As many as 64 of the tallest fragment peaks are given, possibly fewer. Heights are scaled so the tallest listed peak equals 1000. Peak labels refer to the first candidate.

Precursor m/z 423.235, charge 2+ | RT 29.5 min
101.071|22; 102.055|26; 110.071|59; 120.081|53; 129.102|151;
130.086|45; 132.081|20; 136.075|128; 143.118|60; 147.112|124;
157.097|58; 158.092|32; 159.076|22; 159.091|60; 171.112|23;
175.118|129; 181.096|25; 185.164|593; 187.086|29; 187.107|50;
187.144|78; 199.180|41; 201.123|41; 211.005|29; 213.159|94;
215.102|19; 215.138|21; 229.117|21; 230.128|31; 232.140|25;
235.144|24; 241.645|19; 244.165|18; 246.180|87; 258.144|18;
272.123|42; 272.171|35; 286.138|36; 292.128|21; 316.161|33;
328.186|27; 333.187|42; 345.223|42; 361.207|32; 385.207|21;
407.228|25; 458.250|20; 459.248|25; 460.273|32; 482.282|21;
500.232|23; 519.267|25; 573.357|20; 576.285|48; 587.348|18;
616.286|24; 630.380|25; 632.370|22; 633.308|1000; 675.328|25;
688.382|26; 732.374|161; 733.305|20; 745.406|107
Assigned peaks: y1 (175.118) | y3 (333.187) | y4 (519.267) | y5 (576.285) | y6 (633.308) | y7 (732.374) | b2 (213.159) | y1-NH3 (158.092) | y3-NH3 (316.161) | y6-NH3 (616.286) | a2 (185.164) | int(SA) (159.076) | imm. W (159.091)
Candidate: LVGGWSAR
Reliability: 99%
PTMs: none; Elemental formula: C38H60N12O10; Calculated monoisotopic mass: 844.4555 Da; Matched intensity: 53%; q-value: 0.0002; Precursor neutral mass: 844.455 Da
Probable second peptide in the scan: VGDIVDVK (2+), giving y1 (147.112) | b2 (157.097) | y2 (246.180) | b3 (272.123) | y3 (361.207) | b4 (385.207) | y4 (460.273) | y5 (573.357) | y6 (688.382) | y7 (745.406)

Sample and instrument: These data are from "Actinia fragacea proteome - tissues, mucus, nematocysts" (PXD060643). The sample was prepared from Actinia fragacea. The proteins had been digested by trypsin. The instrument used was Q Exactive HF.